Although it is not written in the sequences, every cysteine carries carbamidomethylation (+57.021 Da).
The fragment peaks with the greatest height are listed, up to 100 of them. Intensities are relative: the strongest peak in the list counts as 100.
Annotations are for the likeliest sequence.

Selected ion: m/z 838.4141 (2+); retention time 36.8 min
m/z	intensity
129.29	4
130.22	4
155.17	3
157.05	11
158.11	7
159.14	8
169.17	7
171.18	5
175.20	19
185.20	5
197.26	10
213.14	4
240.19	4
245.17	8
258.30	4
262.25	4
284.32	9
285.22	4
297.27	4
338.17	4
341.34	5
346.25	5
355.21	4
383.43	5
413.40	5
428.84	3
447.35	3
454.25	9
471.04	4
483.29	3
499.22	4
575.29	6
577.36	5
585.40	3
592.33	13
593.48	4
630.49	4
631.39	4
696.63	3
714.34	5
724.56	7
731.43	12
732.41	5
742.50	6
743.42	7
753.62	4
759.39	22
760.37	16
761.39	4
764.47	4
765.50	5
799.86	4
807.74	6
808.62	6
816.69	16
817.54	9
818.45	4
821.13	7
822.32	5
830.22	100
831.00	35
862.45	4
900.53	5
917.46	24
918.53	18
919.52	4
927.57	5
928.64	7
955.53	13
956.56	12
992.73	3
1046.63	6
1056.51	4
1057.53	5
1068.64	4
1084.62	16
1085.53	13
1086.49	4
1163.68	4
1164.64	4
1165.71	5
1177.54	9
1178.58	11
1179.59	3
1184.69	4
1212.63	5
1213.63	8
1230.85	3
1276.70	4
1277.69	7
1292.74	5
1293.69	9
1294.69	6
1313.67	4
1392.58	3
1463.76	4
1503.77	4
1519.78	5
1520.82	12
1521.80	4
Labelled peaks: y1-H2O 157.05; imm W 159.14; y1 175.20; b2-NH3 197.26; y2-NH3 245.17; y2 262.25; y3-NH3 346.25; b4 499.22; y5-NH3 575.29; y5 592.33; y5 M+1 593.48; a6 731.43; b6 759.39; y8-NH3 900.53; y8 917.46; y8 M+1 918.53; b8 955.53; y9 1046.63; a9 1056.51; b9 1084.62; b9 M+1 1085.53; y10 1177.54; b10 1212.63; y11 1276.70; b11 1313.67; y13 1519.78
Likeliest peptide: RGWVMEPVEQTTSR (very high, 99%)
Mods: none; Molecular formula: C71H114N22O23S; Calculated mass: 1674.8148 Da; Neutral mass: 1674.814 Da

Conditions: Proteins were cut into peptides with trypsin. MS instrument: Orbitrap Fusion | fragmentation: HCD. Fragments were measured at unit resolution, so match them within 0.5 m/z.